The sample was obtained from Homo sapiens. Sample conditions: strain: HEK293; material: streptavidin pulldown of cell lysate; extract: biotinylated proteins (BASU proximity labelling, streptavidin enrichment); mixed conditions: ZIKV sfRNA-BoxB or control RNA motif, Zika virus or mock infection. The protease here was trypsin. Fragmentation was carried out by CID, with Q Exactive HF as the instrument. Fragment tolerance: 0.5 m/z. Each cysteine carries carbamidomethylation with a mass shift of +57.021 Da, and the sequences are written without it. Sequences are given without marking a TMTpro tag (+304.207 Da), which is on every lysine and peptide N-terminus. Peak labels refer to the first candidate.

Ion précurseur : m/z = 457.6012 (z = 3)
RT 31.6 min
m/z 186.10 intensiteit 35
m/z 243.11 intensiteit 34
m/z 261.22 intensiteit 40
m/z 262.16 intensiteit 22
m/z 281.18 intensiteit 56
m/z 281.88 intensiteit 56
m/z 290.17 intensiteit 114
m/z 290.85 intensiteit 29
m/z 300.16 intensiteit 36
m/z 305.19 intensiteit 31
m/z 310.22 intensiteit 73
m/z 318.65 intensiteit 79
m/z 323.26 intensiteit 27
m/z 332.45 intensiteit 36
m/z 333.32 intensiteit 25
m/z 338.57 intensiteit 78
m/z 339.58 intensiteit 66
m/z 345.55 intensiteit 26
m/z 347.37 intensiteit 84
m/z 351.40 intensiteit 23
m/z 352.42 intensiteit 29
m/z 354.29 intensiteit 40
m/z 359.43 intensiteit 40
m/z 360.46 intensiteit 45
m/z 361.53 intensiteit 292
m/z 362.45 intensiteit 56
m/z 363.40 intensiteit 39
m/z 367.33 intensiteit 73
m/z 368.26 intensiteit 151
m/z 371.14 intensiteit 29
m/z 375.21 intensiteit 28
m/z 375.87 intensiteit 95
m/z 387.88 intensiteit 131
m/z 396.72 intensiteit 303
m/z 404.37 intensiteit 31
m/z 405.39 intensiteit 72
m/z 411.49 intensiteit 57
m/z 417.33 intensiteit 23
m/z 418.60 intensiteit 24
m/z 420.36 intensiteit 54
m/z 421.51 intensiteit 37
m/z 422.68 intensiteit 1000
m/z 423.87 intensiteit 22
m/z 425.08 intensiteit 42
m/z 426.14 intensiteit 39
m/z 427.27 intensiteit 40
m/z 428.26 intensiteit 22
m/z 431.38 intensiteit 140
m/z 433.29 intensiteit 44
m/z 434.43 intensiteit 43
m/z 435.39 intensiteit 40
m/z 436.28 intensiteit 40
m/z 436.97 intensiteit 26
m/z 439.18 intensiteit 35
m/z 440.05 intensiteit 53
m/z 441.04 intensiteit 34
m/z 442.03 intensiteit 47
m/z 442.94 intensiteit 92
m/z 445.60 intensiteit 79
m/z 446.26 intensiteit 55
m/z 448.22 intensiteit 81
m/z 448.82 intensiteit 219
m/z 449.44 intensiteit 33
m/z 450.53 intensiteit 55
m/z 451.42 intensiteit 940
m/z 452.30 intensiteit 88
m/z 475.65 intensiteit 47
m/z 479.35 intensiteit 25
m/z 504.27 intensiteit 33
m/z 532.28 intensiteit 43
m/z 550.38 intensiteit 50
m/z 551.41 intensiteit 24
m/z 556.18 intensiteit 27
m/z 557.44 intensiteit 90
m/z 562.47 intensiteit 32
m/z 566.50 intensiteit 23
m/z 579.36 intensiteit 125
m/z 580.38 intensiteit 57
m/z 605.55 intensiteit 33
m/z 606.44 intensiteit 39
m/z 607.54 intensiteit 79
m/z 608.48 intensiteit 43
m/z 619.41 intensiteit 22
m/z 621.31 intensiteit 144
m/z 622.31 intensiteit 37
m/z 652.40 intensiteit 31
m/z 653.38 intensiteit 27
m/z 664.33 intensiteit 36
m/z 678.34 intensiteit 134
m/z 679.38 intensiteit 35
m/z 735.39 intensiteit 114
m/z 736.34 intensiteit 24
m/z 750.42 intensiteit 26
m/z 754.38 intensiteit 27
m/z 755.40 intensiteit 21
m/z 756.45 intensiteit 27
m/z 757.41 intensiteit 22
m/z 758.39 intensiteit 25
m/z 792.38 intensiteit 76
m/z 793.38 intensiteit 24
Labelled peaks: 451.42: y1, 579.36: y2, 290.17: y2^2, 347.37: y4^2, 750.42: y5, 375.87: y5^2, 550.38: b3, 621.31: b4, 678.34: b5, 735.39: b6, 368.26: b6^2, 792.38: b7, 396.72: b7^2, 387.88: b7-18^2, 452.30: y1 iso1, 551.41: b3 iso1, 580.38: y2 iso1, 622.31: b4 iso1, 679.38: b5 iso1, 736.34: b6 iso1, 793.38: b7 iso1
Interpretation: GTSAGGGQK
Probability correct: 0.99
Theoretical neutral mass: 1369.7811 Da
Mass error: +0.5 ppm
Explained intensity: 37%
Bond coverage: 6 of 8
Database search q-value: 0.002
From protein: Procollagen-lysine,2-oxoglutarate 5-dioxygenase 1 (PLOD1, Q02809)
Species: Homo sapiens
Order taken from the database: G1-S3